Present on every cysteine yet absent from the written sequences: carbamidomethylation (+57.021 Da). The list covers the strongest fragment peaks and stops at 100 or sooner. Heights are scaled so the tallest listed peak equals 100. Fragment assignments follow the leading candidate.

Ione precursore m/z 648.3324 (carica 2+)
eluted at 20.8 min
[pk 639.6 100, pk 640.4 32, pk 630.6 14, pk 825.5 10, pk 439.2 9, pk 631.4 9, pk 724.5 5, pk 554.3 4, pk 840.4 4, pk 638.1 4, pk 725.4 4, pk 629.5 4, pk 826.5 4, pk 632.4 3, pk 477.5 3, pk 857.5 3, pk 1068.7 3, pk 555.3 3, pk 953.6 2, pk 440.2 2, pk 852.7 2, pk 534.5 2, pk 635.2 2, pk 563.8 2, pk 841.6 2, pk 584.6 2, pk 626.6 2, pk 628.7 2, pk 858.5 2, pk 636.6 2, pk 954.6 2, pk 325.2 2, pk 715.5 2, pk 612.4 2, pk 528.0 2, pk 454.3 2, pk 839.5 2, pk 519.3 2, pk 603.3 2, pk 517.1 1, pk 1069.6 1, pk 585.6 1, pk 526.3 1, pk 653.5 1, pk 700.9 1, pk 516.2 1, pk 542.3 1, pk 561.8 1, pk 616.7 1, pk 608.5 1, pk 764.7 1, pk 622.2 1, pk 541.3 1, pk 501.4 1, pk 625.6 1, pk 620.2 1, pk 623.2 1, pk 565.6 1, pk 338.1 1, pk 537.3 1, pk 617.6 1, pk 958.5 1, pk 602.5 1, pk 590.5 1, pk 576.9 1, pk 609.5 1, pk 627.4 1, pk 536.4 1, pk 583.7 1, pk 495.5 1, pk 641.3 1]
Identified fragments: 439.2 (y3 +TYR), 825.5 (y7), 953.6 (y8 +K), 477.5 (y8++), 1068.7 (y9 +D), 584.6 (y10++ +V), 857.5 (b8), 840.4 (b8-NH3), 639.6 (prec-H2O++), 440.2 (y3 iso1), 826.5 (y7 iso1), 841.6 (b8-NH3 iso1), 858.5 (b8 iso1), 1069.6 (y9 iso1)
Best match: QVDKTAVDTYR [confident]
Mods: none; Chemical formula: C55H90N16O20; Calculated monoisotopic mass: 1294.6517 Da; Share of listed intensity explained: 50%; Bonds covered: 5 of 10; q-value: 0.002; Observed mass: 1294.650 Da; Order taken from the database: T5-D8, T9-R11

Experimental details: For digestion, trypsin was used. Recorded with CID fragmentation (instrument: LTQ Orbitrap Elite). The fragment scans are low resolution (about ±0.5 m/z).